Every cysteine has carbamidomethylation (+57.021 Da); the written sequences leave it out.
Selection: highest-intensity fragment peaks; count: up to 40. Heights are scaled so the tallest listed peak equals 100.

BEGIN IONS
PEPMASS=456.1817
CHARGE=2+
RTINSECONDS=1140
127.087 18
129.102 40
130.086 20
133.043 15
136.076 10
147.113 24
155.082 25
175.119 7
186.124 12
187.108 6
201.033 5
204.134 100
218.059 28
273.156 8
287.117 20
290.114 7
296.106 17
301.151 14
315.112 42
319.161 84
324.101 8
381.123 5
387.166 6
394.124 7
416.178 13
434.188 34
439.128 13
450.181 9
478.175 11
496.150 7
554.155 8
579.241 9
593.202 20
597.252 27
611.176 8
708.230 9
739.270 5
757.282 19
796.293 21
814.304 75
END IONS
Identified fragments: y1+ (147.113) | y2+ (204.134) | y3+ (319.161) | y4+ (434.188) | y5+ (597.252) | y6+ (757.282) | y7+ (814.304) | b2+ (155.082) | b3+ (315.112) | b4+ (478.175) | b5+ (593.202) | b6+ (708.230) | y1-H2O+ (129.102) | y1-NH3+ (130.086) | y2-H2O+ (186.124) | y2-NH3+ (187.108) | y3-H2O+ (301.151) | y4-H2O+ (416.178) | y5-H2O+ (579.241) | y6-H2O+ (739.270) | y7-H2O+ (796.293) | a2+ (127.087) | a3+ (287.117) | a4+ (450.181) | int(GC) (218.059) | int(CY-CO) (296.106) | int(CY) (324.101) | int(GCY) (381.123) | int(YDN[Deamidated]) (394.124) | int(CYD) (439.128) | int(GCYD) (496.150) | int(CYDN[Deamidated]) (554.155) | C(cam) immonium (133.043) | Y immonium (136.076)
Suggested sequence: PGCYDN[Deamidated]GK
Match confidence: 99%
Molecular formula: C37H54N10O15S | Matched intensity: 95% | Bonds covered: 7 of 7 | Species: Homo sapiens | Neutral mass: 910.349 Da | Stretches of unproven order: none

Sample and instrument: Sample: Homo sapiens. Conditions of this sample: clinical group: histologically normal; time: fetal; material: placenta; extract: basic reversed-phase peptide fractionation; method: basic reversed-phase fractionation, LTQ Orbitrap Elite; fraction: 20. Proteolytic enzyme: trypsin. Fragmentation used: HCD.